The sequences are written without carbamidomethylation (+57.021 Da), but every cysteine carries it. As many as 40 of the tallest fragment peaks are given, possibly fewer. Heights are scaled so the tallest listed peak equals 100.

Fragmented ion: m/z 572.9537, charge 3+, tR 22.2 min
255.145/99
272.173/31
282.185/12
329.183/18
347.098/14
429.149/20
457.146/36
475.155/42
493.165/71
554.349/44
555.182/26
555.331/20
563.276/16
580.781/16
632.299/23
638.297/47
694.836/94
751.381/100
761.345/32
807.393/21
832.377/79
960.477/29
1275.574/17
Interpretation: SQILDEAKAEAEQER
Probability correct: 0.99
Formula: C70H117N21O29; Calculated monoisotopic mass: 1715.8326 Da; Mass error: +3.9 ppm; Explained intensity: 50%; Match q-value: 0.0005; Source protein: ATP synthase subunit b (atpF, P0ABA2); Protein positions: 84-98; Measured neutral mass: 1715.839 Da; Order taken from the database: S1-Q2, E6-A7, A11-R15
Matched peaks: b3 (329.183), y10^2+ (580.781), y5 (632.299), y11^2+ (638.297), y12^2+ (694.836), y13^2+ (751.381), y6 (761.345), y7 (832.377), y8 (960.477), y11 (1275.574)

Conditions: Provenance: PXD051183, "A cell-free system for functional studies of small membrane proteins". This one is from Escherichia coli. The sample: extract: anti-FLAG magnetic bead pull-down. Proteins were subjected to digestion with trypsin. Instrument used: Orbitrap Exploris 480.